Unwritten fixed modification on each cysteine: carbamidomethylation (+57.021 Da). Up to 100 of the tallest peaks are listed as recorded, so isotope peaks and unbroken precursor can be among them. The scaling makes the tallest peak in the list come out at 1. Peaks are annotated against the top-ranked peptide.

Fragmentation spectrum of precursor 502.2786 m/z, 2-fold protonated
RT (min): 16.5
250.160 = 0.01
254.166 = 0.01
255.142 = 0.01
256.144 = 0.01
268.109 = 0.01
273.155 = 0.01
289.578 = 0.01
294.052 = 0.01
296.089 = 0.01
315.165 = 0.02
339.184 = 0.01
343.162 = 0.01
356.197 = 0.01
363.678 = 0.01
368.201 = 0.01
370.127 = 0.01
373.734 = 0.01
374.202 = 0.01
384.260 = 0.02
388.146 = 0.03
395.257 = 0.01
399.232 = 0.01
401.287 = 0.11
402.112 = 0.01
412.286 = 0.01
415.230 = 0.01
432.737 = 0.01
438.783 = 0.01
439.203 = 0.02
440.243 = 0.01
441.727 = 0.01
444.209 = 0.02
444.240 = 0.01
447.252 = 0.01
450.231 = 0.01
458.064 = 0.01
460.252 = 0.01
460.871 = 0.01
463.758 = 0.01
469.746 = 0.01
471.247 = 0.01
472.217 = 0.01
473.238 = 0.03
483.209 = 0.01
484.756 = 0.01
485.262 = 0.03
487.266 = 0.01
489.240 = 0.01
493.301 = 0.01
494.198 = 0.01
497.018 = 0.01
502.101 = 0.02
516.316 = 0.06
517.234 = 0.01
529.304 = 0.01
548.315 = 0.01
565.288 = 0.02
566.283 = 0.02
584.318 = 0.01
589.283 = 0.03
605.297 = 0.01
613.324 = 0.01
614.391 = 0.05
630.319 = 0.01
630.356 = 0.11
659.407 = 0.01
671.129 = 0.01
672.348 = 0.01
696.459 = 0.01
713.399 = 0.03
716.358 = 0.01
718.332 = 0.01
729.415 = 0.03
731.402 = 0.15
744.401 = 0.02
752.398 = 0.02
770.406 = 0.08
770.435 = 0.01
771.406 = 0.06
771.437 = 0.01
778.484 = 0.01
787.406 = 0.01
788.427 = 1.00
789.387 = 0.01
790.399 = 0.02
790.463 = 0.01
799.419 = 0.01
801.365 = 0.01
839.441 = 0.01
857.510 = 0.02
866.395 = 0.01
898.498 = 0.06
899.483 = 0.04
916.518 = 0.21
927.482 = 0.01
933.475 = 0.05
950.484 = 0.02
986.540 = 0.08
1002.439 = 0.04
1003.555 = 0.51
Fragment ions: 401.287 is y3, 516.316 is y4, 630.356 is y5, 731.402 is y6, 788.427 is y7, 916.518 is y8, 273.155 is b3, 374.202 is b4, 716.358 is b7, 384.260 is y3-NH3, 613.324 is y5-NH3, 713.399 is y6-H2O, 770.406 is y7-H2O, 898.498 is y8-H2O, 899.483 is y8-NH3, 255.142 is b3-H2O, 356.197 is b4-H2O, 1003.555 is parent, 343.162 is internal NDL, 388.146 is internal GTND, 444.209 is internal TNDL, 771.406 is y7-H2O isotope
Candidates, best first:
  SKGTNDLIR (0.99)
PTMs: none | Monoisotopic mass: 1002.5458 Da | Precursor mass error: -3.1 ppm | Backbone bonds with an ion: 7 of 8 | Protein match: DNA recombination-mediator protein A, SMF family (dprA, A0A0H3C9B5) | Protein positions: 262-270 | Neutral mass: 1002.543 Da

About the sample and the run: The analysed material came from Caulobacter vibrioides NA1000. Experimental condition: strain: NA1000; material: whole cells. The peptides come from proteins digested with trypsin. Acquisition instrument: timsTOF Pro.